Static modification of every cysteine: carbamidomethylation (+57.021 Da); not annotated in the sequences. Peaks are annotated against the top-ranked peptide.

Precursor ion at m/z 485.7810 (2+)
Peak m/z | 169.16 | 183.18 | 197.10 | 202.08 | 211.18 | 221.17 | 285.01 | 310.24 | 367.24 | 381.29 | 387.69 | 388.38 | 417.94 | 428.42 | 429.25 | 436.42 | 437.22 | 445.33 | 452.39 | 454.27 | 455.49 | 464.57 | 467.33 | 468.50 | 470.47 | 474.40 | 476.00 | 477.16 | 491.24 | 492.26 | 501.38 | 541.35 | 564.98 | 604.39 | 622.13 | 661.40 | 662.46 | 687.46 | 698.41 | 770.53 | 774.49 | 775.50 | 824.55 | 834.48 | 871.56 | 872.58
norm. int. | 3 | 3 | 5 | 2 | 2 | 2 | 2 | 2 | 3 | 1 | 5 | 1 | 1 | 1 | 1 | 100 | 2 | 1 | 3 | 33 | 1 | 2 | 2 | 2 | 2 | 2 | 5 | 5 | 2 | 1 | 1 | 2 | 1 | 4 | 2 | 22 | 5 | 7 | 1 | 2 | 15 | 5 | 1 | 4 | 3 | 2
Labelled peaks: 491.24 is y4; 604.39 is y5 +I; 661.40 is y6 +G; 774.49 is y7 +I; 387.69 is y7²⁺; 871.56 is y8 +P; 436.42 is y8²⁺; 197.10 is b2 +VP; 310.24 is b3 +I; 367.24 is b4 +G; 169.16 is a2; 452.39 is a5; 662.46 is y6+i; 775.50 is y7+i; 872.58 is y8+i
Leading candidate: VPIGISQEK 99%
Chemical formula: C43H75N11O14
Mass error: -2.1 ppm
Intensity explained: 65%
Backbone bonds with an ion: 5 of 8
Protein: Complex 1 LYR protein domain-containing protein (Tb10.61.1790, Q388C0)
Protein's organism: Trypanosoma brucei
Observed mass: 969.547 Da
Residues the ladder does not order: S6-K9

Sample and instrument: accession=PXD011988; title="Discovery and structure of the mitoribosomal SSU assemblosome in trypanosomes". The sample was taken from Trypanosoma brucei brucei TREU927. Conditions of this sample: strain: TREU927; material: affinity-purified mitoribosomal small subunit assembly intermediate. The proteins had been digested by trypsin. The mass spectrometer was LTQ Orbitrap Elite. MS2 resolution: low (0.5 m/z tolerance).